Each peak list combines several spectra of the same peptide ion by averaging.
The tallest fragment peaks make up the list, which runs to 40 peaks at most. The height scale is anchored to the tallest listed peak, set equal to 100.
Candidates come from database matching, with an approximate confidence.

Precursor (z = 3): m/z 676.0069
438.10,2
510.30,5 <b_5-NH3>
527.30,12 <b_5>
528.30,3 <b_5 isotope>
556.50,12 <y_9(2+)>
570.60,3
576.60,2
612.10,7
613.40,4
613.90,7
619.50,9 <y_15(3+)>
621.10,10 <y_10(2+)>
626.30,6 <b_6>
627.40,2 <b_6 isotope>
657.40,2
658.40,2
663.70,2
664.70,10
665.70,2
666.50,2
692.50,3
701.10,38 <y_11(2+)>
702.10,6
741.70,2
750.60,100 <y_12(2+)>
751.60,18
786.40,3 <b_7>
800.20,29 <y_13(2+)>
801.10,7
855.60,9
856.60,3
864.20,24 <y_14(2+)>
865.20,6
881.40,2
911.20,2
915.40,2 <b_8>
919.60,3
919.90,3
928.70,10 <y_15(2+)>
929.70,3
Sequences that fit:
1. GLEQVVC(cam)EPHNEINFLK 0.90
Elemental formula: C89H140N24O28S | Calculated monoisotopic mass: 2024.9990 Da | Bonds covered: 7 of 16

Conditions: Sample origin: Rattus norvegicus. Peptide fragmentation: CID. Fragment m/z values are accurate only to about 0.5.